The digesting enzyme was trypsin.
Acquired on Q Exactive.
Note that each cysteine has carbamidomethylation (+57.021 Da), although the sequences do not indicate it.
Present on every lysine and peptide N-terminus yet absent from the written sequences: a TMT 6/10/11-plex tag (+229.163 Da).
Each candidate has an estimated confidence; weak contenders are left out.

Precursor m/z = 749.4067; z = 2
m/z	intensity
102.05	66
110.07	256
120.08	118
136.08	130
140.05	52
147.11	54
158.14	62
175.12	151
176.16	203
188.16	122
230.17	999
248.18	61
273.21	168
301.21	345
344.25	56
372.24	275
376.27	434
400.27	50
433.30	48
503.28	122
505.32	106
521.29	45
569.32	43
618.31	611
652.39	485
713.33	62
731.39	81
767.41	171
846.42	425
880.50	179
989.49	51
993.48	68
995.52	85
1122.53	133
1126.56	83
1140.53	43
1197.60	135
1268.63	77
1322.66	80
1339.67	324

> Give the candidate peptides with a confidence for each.
AAMDIDFEK
Reliability: secure
Could also be: none found

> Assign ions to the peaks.
imm E = 102.05, imm F = 120.08, cleaved tag = 230.17, a1 = 273.21, b1 = 301.21, a2 = 344.25, b2 = 372.24, y1 = 376.27, b3 = 503.28, y2 = 505.32, b4 = 618.31, y3 = 652.39, b5 = 731.39, y4 = 767.41, b6 = 846.42, y5 = 880.50, b7 = 993.48, y6 = 995.52, b8 = 1122.53, y7 = 1126.56, y8 = 1197.60

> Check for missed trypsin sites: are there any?
Zero missed sites.